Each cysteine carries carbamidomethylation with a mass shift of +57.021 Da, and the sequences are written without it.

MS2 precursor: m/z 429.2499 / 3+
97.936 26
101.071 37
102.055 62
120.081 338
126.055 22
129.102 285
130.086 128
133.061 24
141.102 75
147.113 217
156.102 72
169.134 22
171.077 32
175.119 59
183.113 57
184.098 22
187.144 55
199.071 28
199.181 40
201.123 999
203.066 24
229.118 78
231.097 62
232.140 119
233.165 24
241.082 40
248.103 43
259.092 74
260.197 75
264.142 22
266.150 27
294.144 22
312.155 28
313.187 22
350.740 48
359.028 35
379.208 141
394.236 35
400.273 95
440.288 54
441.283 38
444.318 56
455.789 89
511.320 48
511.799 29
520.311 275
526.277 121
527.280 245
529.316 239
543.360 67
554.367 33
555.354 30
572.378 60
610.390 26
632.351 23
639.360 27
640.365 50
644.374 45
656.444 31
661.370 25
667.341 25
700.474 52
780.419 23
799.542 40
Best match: DIEEVKQALLK
Estimated confidence: very strong
Could also be: none close
Mods: none; Calculated monoisotopic mass: 1284.7289 Da; Intensity explained: 59%; Backbone bonds with an ion: 8 of 10; Residues the ladder does not order: D1-I2
Peak identities: 201.123 is a2, 129.102 is y1-H2O, 520.311 is y9-H2O 2+, 529.316 is y9 2+, 147.113 is y1, 130.086 is y1-NH3, 400.273 is y7 2+, 455.789 is y8-H2O 2+, 229.118 is b2, 260.197 is y2, 259.092 is int. EE, 231.097 is int. EE-CO, 102.055 is immonium E, 572.378 is y5, 444.318 is y4, 187.144 is y3 2+, 700.474 is y6, 350.740 is y6 2+, 241.082 is int. EE-H2O, 799.542 is y7, 441.283 is int. KQAL, 101.071 is immonium Q, 555.354 is y5-NH3, 313.187 is int. QAL

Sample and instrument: Organism of origin: Nematostella vectensis. enzyme=trypsin. Acquired on Q Exactive with HCD.